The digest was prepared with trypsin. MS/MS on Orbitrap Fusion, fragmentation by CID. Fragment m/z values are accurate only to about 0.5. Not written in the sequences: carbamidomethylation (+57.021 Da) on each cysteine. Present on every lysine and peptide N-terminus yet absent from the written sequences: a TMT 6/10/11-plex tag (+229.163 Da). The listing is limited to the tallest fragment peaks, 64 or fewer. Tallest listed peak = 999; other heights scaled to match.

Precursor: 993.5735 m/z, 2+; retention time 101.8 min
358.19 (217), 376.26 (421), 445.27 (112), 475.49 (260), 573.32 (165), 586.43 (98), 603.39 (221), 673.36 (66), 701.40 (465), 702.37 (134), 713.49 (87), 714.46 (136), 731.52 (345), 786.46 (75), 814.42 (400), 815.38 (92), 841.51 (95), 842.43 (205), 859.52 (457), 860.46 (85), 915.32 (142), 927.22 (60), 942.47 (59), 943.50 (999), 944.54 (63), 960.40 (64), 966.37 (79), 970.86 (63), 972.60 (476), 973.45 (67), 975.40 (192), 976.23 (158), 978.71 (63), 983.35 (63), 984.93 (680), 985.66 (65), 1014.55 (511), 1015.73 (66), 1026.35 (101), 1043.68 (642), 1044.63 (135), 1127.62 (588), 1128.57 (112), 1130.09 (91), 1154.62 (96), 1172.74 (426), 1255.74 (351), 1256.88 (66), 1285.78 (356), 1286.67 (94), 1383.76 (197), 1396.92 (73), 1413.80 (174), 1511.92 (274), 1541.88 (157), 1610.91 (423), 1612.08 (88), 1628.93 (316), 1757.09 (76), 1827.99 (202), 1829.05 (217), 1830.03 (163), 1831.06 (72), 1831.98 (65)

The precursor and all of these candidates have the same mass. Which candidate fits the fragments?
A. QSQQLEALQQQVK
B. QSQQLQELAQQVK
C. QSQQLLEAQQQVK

Option A. The b and y ions that match come to 25 for A, 23 for B and 23 for C.

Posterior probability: 0.99
Peak labels: 376.26 is y1 | 475.49 is y2 | 603.39 is y3 | 731.52 is y4 | 859.52 is y5 | 972.60 is y6 | 1043.68 is y7 | 1172.74 is y8 | 1285.78 is y9 | 1413.80 is y10 | 1541.88 is y11 | 1628.93 is y12 | 358.19 is b1 | 445.27 is b2 | 573.32 is b3 | 701.40 is b4 | 814.42 is b5 | 943.50 is b6 | 1014.55 is b7 | 1127.62 is b8 | 1255.74 is b9 | 1383.76 is b10 | 1511.92 is b11 | 1610.91 is b12 | 586.43 is y3-NH3 | 713.49 is y4-H2O | 714.46 is y4-NH3 | 841.51 is y5-H2O | 842.43 is y5-NH3 | 1154.62 is y8-H2O | 1396.92 is y10-NH3 | 673.36 is a4 | 786.46 is a5 | 984.93 is precursor-H2O^2+ | 702.37 is b4 M+1 | 815.38 is b5 M+1 | 860.46 is y5 M+1 | 944.54 is b6 M+1 | 973.45 is y6 M+1 | 1015.73 is b7 M+1 | 1044.63 is y7 M+1 | 1128.57 is b8 M+1 | 1256.88 is b9 M+1 | 1286.67 is y9 M+1 | 1612.08 is b12 M+1